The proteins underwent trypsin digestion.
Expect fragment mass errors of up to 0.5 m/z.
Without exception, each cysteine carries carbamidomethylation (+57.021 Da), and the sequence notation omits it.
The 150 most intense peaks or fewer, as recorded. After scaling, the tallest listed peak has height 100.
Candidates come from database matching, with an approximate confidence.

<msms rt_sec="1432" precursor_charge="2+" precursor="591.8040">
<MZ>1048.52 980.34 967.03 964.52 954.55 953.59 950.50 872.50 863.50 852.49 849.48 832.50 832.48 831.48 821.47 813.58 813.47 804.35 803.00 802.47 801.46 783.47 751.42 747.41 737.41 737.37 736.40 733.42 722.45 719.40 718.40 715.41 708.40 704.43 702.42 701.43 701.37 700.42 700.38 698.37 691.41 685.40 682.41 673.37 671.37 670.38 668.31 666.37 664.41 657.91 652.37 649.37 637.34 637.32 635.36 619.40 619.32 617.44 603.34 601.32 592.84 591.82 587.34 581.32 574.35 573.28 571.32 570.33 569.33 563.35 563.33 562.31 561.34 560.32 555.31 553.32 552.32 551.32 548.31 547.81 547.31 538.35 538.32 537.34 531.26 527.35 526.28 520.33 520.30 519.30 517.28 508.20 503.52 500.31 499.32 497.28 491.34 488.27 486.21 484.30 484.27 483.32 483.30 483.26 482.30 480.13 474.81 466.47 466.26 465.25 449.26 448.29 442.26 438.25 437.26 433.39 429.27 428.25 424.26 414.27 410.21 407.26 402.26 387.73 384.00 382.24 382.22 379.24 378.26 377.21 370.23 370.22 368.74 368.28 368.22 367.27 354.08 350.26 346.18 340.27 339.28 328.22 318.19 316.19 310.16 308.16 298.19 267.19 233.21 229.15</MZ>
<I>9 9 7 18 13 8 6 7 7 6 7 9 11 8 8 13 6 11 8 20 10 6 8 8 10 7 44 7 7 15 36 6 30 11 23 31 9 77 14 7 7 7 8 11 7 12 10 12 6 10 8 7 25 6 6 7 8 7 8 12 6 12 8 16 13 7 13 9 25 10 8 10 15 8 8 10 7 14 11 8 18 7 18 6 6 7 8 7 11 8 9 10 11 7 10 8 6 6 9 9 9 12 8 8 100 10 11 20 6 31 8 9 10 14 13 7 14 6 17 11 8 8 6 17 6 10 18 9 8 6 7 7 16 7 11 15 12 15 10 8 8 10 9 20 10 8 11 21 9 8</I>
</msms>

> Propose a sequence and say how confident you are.
FFSTPGVIDSL
Match probability: 99%

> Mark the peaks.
[(267.19, "a(2)"), (316.19, "y(3)-H2O"), (382.22, "b(3)"), (429.27, "y(4)-H2O"), (465.25, "b(4)-H2O"), (483.30, "b(4)"), (603.34, "y(6)"), (619.32, "b(6)-H2O"), (637.34, "b(6)"), (682.41, "y(7)-H2O"), (700.42, "y(7)"), (701.37, "y(7) isotope"), (708.40, "a(7)"), (718.40, "b(7)-H2O"), (719.40, "b(7)-H2O isotope"), (736.40, "b(7)"), (737.37, "b(7) isotope"), (783.47, "y(8)-H2O"), (801.46, "y(8)"), (821.47, "a(8)"), (831.48, "b(8)-H2O"), (849.48, "b(8)"), (964.52, "b(9)")]

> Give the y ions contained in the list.
y6, y7 and y8.

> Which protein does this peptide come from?
Pheromone-processing carboxypeptidase KEX1 (KEX1, P09620), residues 344 to 354.

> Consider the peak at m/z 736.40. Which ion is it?
The identity of the m/z 736.40 peak is b(7): the first 7 residues (FFSTPGV), charge 1+.